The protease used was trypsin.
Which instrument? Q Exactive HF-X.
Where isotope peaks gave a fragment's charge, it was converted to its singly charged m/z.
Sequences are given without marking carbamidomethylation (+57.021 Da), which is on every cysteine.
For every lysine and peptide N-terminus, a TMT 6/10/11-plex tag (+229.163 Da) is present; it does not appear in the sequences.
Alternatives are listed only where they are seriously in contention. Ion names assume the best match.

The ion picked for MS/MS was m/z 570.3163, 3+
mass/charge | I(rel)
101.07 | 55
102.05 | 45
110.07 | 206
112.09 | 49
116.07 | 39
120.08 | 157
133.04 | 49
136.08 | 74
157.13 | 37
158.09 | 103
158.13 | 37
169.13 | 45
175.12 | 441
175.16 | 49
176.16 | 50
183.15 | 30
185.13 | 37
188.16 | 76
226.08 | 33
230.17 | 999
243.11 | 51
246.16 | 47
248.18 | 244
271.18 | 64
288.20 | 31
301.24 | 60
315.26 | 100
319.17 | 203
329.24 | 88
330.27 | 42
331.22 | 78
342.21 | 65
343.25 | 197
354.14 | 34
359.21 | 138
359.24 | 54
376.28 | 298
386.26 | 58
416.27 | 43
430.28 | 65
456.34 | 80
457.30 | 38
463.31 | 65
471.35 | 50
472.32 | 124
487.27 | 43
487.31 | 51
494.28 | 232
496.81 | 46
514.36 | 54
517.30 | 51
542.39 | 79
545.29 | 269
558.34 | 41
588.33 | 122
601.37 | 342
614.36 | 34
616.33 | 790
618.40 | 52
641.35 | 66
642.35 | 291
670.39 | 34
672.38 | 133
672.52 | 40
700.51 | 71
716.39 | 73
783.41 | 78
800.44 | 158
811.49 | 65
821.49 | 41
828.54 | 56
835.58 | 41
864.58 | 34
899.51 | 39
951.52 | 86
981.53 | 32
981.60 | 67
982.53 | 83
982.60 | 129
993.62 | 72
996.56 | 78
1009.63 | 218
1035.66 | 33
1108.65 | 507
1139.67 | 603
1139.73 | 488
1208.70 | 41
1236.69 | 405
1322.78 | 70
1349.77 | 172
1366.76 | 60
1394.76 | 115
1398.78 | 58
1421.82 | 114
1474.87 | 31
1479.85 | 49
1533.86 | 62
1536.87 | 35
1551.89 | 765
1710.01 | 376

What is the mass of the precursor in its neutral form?
With 1.00728 as the proton mass, (m/z − 1.00728) × 3 = 1707.927 Da.

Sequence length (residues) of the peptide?
Peptide length = 13 residues.

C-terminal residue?
It is arginine (R).

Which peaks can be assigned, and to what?
230.17 tag ion, 616.33 b3, 175.12 y1, 545.29 b2, 800.44 y7, 359.21 b1, 672.38 y6, 588.33 a3, 158.09 y1-NH3, 996.56 y9, 331.22 a1, 783.41 y7-NH3, 430.28 y4, 342.21 y3-NH3, 101.07 imm(Q), 359.24 y3, 517.30 a2, 112.09 imm(R-NH3), 246.16 y2, 102.05 imm(E), 558.34 y5, 899.51 y8

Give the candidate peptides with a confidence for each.
EWAPPVQNQALAR
Conf.: very high, 99%